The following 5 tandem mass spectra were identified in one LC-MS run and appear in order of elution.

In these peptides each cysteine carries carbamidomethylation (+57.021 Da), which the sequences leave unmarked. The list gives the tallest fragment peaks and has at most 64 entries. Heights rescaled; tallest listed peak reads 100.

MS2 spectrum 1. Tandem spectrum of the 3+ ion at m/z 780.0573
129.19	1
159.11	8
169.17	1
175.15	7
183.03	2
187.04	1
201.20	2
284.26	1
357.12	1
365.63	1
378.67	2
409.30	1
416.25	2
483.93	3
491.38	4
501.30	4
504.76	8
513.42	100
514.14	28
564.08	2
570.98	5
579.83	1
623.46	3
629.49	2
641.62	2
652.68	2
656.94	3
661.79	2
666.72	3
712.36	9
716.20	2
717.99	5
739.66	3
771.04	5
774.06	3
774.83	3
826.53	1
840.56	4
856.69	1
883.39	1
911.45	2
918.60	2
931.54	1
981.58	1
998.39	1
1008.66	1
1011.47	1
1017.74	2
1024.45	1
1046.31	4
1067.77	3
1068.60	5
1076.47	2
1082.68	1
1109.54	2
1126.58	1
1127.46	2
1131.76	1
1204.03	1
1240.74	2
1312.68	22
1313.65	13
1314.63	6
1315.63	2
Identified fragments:
- 175.15: y1 +R
- 501.30: y4 +PTQ
- 513.42: y9^2
- 570.98: y10^2 +D
- 623.46: y17^3
- 717.99: y20^3 +PGE
- 1068.60: b11
- 1312.68: b13 +ED
- 656.94: b13^2
- 840.56: y7-17
- 911.45: y8-17
- 159.11: a2
- 774.06: precursor-18^3
- 1313.65: b13 M+1
Candidate sequences:
- SVPGEREQGAGEDPATVRPTQR with an M+1 precursor (near certain, 99%)
Elemental formula: C95H157N33O36
Order not shown by the fragments: S1-V2, P3-E5, R6-G11, P14-R18, P19-Q21

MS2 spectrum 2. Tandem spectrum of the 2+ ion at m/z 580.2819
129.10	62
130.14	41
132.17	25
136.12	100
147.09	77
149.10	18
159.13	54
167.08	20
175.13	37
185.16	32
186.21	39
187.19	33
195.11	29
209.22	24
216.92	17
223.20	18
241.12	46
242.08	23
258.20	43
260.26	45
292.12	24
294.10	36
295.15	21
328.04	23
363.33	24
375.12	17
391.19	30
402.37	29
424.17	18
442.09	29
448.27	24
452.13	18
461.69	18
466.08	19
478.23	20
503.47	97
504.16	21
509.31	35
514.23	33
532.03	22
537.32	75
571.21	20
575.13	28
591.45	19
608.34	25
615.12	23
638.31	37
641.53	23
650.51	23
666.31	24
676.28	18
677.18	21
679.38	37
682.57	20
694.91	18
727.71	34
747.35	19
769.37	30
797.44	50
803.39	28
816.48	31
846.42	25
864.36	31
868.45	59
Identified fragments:
- 147.09: y1 +K
- 260.26: y2 +L
- 391.19: y3 +M
- 448.27: y4 +G
- 797.44: y7 +DYA
- 868.45: y8 +A
- 503.47: y9^2 +H
- 532.03: y10^2 +G
- 292.12: b3 +PGH
- 363.33: b4 +A
- 478.23: b5 +D
- 769.37: b8 +YAG
- 129.10: y1-18
- 571.21: precursor-18^2
- 136.12: immonium Y
Candidate sequences:
- PGHADYAGMLK (near certain, 99%)
Elemental formula: C51H78N14O15S
Order not shown by the fragments: Y6-A7

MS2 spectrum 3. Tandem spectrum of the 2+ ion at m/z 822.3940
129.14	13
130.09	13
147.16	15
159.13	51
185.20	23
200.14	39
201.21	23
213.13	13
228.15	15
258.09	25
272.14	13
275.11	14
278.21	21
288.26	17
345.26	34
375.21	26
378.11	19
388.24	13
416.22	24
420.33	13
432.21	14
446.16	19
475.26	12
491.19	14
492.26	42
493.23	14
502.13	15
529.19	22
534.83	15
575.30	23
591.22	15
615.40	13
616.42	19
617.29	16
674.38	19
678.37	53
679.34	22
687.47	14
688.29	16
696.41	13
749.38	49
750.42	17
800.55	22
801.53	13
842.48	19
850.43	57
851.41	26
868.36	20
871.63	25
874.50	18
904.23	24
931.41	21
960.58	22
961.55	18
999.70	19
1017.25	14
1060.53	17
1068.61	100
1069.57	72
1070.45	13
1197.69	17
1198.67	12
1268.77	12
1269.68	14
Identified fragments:
- 288.26: y2 +LR
- 345.26: y3 +G
- 674.38: y6 +TLD
- 842.48: y8 +PA
- 1068.61: y10 +PE
- 534.83: y10^2
- 1197.69: y11 +E
- 1268.77: y12 +A
- 375.21: b3 +GMW
- 446.16: b4 +A
- 575.30: b5 +E
- 159.13: immonium W
- 1069.57: y10 M+1
- 1198.67: y11 M+1
Candidate sequences:
- GMWAEPEPATLDGLR with an M+1 precursor (very likely, 90%)
Elemental formula: C72H111N19O23S
Order not shown by the fragments: G1-W3, P6-E7, P8-A9, T10-D12, L14-R15

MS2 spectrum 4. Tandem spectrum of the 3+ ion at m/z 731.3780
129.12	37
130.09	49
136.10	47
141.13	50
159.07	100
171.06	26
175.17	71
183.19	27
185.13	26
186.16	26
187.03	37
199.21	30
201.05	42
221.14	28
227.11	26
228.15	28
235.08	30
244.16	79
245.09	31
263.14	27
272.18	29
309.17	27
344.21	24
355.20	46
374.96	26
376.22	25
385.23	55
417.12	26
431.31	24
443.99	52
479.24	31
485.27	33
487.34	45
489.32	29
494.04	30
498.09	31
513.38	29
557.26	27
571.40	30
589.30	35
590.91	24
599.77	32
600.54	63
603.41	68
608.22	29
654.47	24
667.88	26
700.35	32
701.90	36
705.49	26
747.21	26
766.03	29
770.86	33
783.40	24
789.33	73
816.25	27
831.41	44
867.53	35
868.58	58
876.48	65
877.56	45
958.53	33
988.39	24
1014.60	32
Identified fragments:
- 244.16: y2 +PK
- 487.34: y4 +DQ
- 600.54: y5 +I
- 876.48: y7 +FE
- 589.30: y10^2 +TTV
- 701.90: y13^2 +PAG
- 603.41: b5
- 789.33: b6 +W
- 443.99: b7^2 +P
- 479.24: b8^2 +A
- 1014.60: b9 +G
- 129.12: y1-18
- 227.11: y2-17
- 159.07: immonium W
- 877.56: y7 M+1
Candidate sequences:
- AFRLDWPAGTTVFEIDQPK with an M+1 precursor (near certain, 99%)
Elemental formula: C102H151N25O29
Order not shown by the fragments: A1-D5, T10-V12, F13-E14, D16-Q17, P18-K19

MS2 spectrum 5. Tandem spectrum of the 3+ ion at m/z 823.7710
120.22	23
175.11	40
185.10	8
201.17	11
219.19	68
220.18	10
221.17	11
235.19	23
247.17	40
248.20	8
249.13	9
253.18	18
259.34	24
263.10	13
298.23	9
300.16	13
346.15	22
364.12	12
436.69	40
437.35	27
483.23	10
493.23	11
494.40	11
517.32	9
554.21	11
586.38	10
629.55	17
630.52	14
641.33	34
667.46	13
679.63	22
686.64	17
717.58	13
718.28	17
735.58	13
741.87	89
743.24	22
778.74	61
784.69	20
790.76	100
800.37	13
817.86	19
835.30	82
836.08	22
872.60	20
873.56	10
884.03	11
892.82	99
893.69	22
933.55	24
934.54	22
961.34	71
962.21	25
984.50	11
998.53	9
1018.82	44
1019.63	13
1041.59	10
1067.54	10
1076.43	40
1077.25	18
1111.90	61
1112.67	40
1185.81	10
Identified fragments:
- 175.11: y1 +R
- 517.32: y3 +WR
- 259.34: y3^2
- 872.60: y6 +LIE
- 436.69: y6^2
- 586.38: y9^2 +IAD
- 686.64: y11^2 +IS
- 743.24: y12^2 +L
- 778.74: y13^2 +A
- 835.30: y14^2 +L
- 892.82: y15^2 +D
- 961.34: y16^2 +H
- 641.33: y16^3
- 1018.82: y17^2 +D
- 679.63: y17^3
- 1076.43: y18^2 +D
- 1111.90: y19^2 +A
- 790.76: y20^3 +F
- 247.17: b2 +VF
- 800.37: b7
- 984.50: b9 +LA
- 1041.59: y8-17
- 300.16: b3-18
- 219.19: a2
- 741.87: b14^2 or y19^3
- 120.22: immonium F
- 873.56: y6 M+1
Candidate sequences:
- VFADDHDLALISIADLIEWRR with an M+1 precursor (near certain, 99%)
Elemental formula: C112H174N30O33
Order not shown by the fragments: I11-S12, I13-D15, L16-E18, W19-R20

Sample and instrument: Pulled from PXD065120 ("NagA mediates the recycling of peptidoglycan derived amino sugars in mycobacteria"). Species of origin: Mycolicibacterium smegmatis. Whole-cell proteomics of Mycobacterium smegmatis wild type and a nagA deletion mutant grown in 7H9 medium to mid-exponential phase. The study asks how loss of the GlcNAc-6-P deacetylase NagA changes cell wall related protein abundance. Conditions of this sample: material: whole cells; medium: Middlebrook 7H9; time: mid-exponential phase (OD600 0.8); genotype: wild type. Digested with trypsin. Acquired on Orbitrap Fusion. MS2 resolution: low (0.5 m/z tolerance).